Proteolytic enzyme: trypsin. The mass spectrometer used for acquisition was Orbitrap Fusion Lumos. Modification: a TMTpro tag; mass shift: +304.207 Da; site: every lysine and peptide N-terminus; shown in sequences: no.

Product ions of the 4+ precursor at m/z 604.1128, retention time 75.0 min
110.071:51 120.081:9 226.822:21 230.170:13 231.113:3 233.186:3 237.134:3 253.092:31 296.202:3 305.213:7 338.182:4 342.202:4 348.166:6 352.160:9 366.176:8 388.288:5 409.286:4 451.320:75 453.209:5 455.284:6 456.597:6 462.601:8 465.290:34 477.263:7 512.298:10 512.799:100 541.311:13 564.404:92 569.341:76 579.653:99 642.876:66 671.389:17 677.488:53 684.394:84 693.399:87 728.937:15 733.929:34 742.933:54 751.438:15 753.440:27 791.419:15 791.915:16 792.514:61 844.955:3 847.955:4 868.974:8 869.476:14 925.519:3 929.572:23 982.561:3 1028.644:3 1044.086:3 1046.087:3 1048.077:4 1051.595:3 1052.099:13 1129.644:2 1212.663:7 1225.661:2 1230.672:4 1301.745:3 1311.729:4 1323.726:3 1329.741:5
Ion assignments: 451.320 (y1 +K) | 564.404 (y2 +L) | 677.488 (y3 +I) | 792.514 (y4 +D) | 929.572 (y5 +H) | 465.290 (y5²⁺) | 1028.644 (y6 +V) | 477.263 (b2 +GD) | 455.284 (b3²⁺ +K) | 512.799 (b4²⁺ +D) | 569.341 (b5²⁺ +I) | 642.876 (b6²⁺ +F) | 693.399 (b7²⁺ +T) | 742.933 (b8²⁺ +V) | 541.311 (b9³⁺ +H) | 868.974 (b10²⁺ +D) | 579.653 (b10³⁺) | 925.519 (b11²⁺ +I) | 684.394 (b7-H2O²⁺) | 733.929 (b8-H2O²⁺) | 237.134 (internal VH) | 253.092 (internal HD) | 338.182 (internal TVH) | 342.202 (internal DIL) | 352.160 (internal VHD) | 366.176 (internal HDI) | 453.209 (internal TVHD) | 110.071 (imm(H)) | 120.081 (imm(F)) | 305.213 (cleaved tag) | 869.476 (b10²⁺+i)
Call: GDKDIFTVHDILK (very strong)
Explained intensity: 82%
Bond coverage: 11 of 12
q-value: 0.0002
Order not fixed by the main ion series: G1-D2